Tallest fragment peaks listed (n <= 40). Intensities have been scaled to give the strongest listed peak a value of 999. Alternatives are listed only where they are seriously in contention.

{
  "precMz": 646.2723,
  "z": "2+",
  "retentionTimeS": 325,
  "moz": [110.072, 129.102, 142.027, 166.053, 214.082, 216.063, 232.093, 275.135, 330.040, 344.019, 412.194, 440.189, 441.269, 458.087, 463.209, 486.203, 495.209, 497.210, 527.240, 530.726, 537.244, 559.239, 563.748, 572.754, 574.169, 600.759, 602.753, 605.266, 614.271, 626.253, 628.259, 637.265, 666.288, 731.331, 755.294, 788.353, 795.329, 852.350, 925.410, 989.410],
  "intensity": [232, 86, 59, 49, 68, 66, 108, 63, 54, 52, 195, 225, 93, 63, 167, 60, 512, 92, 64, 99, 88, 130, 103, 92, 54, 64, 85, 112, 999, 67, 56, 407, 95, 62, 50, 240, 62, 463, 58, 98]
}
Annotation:
166.053,y1
537.244,y5
666.288,y6
795.329,y7
852.350,y8
989.410,y9
495.209,y9 2+
530.726,y10 2+
559.239,y11 2+
602.753,y12 2+
232.093,b3
440.189,b5
497.210,b6
626.253,b7
755.294,b8
563.748,b12 2+
731.331,y7-CH4SO
788.353,y8-CH4SO
925.410,y9-CH4SO
463.209,y9-CH4SO 2+
486.203,y9-H2O 2+
527.240,y11-CH4SO 2+
214.082,b3-H2O
412.194,a5
614.271,p-CH4SO 2+
637.265,p-H2O 2+
110.072,immonium H
Peptide: SSGAHGEEGSARM(+15.99) (99%)
Mods: oxidation on M13 | Molecular formula: C48H78N18O22S | Calculated monoisotopic mass: 1290.5259 Da | Error: +3.2 ppm | Intensity explained: 84% | Protein match: Cytochrome c oxidase subunit 6A1, mitochondrial (Cox6a1, P43024) | Protein positions: 27-39 | Taxon: Mus musculus | Measured neutral mass: 1290.530 Da

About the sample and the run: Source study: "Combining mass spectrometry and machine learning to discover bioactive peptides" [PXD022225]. The biological source of the sample is Mus musculus. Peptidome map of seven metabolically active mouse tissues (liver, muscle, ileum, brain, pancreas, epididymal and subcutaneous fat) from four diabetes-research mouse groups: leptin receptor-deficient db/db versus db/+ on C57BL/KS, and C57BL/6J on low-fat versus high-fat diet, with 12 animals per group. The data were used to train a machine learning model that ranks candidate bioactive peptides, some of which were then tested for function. Keep in mind that nobody digested this sample with a protease before measuring it. The fragmentation method was HCD.